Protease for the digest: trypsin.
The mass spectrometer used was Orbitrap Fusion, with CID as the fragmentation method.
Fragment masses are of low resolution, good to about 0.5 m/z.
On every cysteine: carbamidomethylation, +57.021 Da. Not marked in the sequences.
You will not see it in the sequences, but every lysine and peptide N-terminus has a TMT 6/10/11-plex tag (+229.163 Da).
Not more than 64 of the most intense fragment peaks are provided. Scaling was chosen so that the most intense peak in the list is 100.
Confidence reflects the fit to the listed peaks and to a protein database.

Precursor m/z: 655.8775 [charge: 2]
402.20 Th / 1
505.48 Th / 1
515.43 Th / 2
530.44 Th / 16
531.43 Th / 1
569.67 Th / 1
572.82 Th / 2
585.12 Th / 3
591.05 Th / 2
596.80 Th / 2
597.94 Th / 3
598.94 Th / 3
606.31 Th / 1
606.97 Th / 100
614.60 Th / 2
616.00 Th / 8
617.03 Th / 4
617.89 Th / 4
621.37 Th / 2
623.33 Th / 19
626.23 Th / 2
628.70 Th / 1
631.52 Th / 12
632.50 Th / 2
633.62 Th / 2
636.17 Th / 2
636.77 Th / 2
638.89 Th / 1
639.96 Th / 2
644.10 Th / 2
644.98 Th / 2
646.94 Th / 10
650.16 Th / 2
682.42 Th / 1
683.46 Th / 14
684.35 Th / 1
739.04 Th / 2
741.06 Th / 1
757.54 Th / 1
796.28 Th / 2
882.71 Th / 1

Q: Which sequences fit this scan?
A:
1. TALVS[Phospho]PGK (0.98)

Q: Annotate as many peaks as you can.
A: b3 = 515.43 | y3 = 530.44 | y3 iso1 = 531.43 | precursor-H3PO4^2 = 606.97 | b4 = 614.60 | precursor-H2O^2 = 646.94 | b5-H3PO4 = 683.46 | b5-H3PO4 iso1 = 684.35

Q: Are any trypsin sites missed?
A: No.

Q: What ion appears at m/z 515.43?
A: m/z 515.43, ion b3, the first 3 residues (TAL), charge 1+.

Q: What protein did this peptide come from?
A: G protein-regulated inducer of neurite outgrowth 1 (Gprin1, Q3UNH4), residues 515 to 522.

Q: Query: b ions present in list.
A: b3 and b4.